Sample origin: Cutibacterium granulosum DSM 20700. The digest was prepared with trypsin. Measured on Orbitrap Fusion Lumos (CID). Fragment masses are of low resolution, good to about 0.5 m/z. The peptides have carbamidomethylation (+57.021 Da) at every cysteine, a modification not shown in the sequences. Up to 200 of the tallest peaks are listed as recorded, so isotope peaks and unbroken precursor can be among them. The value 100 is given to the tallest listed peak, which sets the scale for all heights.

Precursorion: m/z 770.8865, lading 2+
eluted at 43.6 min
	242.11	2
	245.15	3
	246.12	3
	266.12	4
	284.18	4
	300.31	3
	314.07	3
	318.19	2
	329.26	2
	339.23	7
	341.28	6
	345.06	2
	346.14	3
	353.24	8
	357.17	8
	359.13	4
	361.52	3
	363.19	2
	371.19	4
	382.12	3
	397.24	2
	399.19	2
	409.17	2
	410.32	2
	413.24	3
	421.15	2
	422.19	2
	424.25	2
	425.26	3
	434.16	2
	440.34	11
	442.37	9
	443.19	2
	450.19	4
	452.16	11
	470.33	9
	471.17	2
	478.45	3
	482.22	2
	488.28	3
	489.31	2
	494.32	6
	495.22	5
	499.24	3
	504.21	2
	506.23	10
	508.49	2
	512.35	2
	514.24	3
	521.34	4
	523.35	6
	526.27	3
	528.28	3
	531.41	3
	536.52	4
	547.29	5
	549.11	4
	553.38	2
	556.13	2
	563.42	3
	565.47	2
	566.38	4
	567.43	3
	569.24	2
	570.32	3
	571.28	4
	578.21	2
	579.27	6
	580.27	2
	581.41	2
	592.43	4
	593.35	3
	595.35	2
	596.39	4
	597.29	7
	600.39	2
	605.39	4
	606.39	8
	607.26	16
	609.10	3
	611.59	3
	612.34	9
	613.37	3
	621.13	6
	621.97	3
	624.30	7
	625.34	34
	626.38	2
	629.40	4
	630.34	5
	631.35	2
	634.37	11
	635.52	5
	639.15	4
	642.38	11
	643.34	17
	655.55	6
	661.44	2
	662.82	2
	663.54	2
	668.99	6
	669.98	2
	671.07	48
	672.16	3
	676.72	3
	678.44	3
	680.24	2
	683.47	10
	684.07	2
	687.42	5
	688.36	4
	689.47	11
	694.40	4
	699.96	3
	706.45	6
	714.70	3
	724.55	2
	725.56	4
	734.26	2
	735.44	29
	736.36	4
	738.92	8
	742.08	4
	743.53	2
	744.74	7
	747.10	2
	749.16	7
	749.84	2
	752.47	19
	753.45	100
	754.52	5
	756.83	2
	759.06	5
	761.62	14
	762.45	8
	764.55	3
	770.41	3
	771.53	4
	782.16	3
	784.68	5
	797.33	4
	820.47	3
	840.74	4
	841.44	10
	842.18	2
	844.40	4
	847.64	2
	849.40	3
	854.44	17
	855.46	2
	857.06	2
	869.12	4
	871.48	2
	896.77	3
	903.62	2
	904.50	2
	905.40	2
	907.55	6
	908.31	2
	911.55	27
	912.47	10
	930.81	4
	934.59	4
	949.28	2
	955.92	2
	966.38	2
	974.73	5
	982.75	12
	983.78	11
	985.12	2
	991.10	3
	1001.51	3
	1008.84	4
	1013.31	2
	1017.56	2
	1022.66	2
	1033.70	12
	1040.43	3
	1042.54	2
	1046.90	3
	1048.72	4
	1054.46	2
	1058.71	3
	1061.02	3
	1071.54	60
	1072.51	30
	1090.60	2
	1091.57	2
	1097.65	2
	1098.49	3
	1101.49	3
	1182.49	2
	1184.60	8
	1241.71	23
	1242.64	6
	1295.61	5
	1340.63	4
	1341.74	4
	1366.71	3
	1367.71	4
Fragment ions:
  246.12 y2
  506.23 y4
  634.37 y5
  854.44 y7
  911.55 y8
  1071.54 y9
  1184.60 y10
  1241.71 y11
  671.07 y12^2
  300.31 b3
  357.17 b4
  470.33 b5
  630.34 b6
  687.42 b7
  907.55 b9
  1182.49 b11
  1295.61 b12
  1366.71 b13
  339.23 b4-H2O
  612.34 b6-H2O
  1017.56 b10-H2O
  329.26 a4
  442.37 a5
  471.17 b5+i
  613.37 b6-H2O+i
  631.35 b6+i
  635.52 y5+i
  855.46 y7+i
  912.47 y8+i
  1072.51 y9+i
  1242.64 y11+i
Suggested sequence: TVVGICGGYQM[+15.9949]LAR
Posterior probability: 99%
Molecular formula: C65H109N19O20S2; Precursor mass error: +3.0 ppm; Bonds covered: 11 of 13; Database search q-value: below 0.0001; Measured neutral mass: 1539.758 Da